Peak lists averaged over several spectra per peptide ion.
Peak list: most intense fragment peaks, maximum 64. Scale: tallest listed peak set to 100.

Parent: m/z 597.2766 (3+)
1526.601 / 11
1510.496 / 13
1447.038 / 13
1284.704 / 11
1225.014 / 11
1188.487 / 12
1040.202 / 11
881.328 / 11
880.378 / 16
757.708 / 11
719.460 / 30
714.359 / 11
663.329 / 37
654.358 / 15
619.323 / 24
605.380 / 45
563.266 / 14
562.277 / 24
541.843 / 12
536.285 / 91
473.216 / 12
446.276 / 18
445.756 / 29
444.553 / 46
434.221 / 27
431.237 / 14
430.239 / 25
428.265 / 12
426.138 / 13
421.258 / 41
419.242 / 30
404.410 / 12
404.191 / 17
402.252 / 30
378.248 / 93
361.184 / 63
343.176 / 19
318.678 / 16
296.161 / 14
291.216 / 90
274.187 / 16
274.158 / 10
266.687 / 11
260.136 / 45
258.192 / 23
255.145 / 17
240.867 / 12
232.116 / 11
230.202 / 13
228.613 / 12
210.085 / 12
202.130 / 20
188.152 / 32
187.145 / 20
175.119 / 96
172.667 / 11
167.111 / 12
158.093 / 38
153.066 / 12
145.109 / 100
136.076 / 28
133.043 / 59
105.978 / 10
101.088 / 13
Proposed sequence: [iTRAQ4plex]-IYDTC[Carbamidomethyl]IGC[Carbamidomethyl]TQC[Carbamidomethyl]VR (prob. 0.99)
Modifications: an iTRAQ 4-plex tag on the N-terminus, carbamidomethylation on C5, carbamidomethylation on C8 and carbamidomethylation on C11 | Formula: C70[13C]3H120N21[15N]O24S3 | Monoisotopic mass: 1788.8079 Da | Intensity explained: 38% | Backbone bonds with an ion: 9 of 12 | Protein match: Photosystem I iron-sulfur center (psaC, P62090) | Residues the ladder does not order: T4-I6, G7-C8
Annotated peaks:
133.04 imm. C(cam)
136.08 imm. Y
145.11 intact tag
158.09 y1-NH3
175.12 y1
230.20 a1
258.19 b1
274.19 y2
421.26 b2
434.22 y3
536.29 b3
562.28 y4
619.32 b4-H2O
663.33 y5
880.38 y7

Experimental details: Organism: Arabidopsis thaliana. Fragmentation was done with HCD.